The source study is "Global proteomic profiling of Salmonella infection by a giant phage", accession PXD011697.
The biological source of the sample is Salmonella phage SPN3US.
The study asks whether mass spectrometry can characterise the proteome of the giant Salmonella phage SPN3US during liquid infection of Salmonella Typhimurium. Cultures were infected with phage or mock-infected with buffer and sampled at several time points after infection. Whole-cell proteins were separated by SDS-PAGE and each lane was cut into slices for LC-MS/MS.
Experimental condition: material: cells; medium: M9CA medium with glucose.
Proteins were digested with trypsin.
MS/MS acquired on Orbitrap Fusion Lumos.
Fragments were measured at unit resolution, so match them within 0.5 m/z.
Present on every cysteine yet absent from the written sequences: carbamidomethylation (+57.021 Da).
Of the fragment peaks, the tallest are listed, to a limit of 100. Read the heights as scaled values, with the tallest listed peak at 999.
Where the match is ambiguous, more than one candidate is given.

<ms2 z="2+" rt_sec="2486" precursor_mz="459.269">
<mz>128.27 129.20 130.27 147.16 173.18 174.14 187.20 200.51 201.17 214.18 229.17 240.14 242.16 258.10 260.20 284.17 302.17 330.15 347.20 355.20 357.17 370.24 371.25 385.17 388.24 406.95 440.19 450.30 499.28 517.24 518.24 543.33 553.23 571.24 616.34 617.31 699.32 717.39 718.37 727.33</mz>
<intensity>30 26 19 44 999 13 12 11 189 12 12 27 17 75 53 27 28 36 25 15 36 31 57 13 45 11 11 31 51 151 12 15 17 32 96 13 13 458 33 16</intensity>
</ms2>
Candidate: SITVEQIK (0.99)
Cleavages seen: 6 of 7
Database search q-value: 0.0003
From protein: Uncharacterized protein (SPN3US_0078, G5DEH1)
Position in protein: 2-9
Species: Salmonella phage
Observed mass: 916.523 Da
Ions assigned: y1 147.16 | a2 173.18 | b2 201.17 | y2 260.20 | b3-H2O 284.17 | b3 302.17 | y3-H2O 370.24 | y3-NH3 371.25 | y3 388.24 | parent-H2O^2+ 450.30 | y4-H2O 499.28 | y4 517.24 | y4 isotope 518.24 | y5 616.34 | y5 isotope 617.31 | y6 717.39 | y6 isotope 718.37